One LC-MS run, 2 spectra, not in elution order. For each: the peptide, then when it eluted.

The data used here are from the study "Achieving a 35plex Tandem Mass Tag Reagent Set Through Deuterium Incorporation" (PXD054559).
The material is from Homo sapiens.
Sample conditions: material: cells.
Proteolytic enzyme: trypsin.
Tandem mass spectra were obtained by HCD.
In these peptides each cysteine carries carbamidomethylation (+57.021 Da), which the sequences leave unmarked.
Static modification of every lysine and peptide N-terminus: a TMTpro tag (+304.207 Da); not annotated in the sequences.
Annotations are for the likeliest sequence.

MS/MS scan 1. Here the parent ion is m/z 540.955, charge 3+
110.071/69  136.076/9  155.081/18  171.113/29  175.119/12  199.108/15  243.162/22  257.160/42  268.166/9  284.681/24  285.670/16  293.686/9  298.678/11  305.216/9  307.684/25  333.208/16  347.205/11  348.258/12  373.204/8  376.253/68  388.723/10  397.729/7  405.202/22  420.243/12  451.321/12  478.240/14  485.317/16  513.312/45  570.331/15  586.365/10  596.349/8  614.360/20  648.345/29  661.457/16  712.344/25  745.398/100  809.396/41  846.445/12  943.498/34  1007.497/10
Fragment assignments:
175.119  y1 +R
712.344  y6
809.396  y7 +P
405.202  y7^2
1007.497  y9 +PT
376.253  b1 +A
513.312  b2 +H
257.160  b2^2
614.360  b3 +T
307.684  b3^2
478.240  y4-64
648.345  y6-64
745.398  y7-64
373.204  y7-64^2
846.445  y8-64
943.498  y9-64
596.349  b3-18
298.678  b3-18^2
347.205  b4-18^2
397.729  b5-18^2
348.258  a1
485.317  a2
586.365  a3
155.081  internal PG
171.113  internal GI
199.108  internal TP
268.166  internal PGI
110.071  imm H
136.076  imm Y
305.216  whole tag
Sequences that fit:
1. AHTPTPGIYM[Oxidation]GR | 0.99
RT: 26.4 min

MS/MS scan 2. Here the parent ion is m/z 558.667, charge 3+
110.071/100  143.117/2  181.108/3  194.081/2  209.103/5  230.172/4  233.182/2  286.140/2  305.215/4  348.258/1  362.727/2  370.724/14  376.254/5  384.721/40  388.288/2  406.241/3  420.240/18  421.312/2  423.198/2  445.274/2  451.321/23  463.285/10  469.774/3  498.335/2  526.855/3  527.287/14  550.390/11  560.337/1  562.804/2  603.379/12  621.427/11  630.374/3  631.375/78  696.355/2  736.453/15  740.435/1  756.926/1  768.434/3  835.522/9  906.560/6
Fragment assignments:
451.321  y1 +K
550.390  y2 +V
621.427  y3 +A
736.453  y4 +D
835.522  y5 +V
906.560  y6 +A
376.254  b1 +A
463.285  b2 +S
560.337  b3 +P
631.375  b4 +A
768.434  b5 +H
384.721  b5^2
420.240  b6^2 +A
469.774  b7^2 +V
527.287  b8^2 +D
562.804  b9^2 +A
445.274  b2-18
348.258  a1
603.379  a4
740.435  a5
181.108  internal AH-28
209.103  internal AH
286.140  internal AVD
423.198  internal HAVD
110.071  imm H
305.215  whole tag
Sequences that fit:
1. ASPAHAVDAVK | 0.99
RT: 24.9 min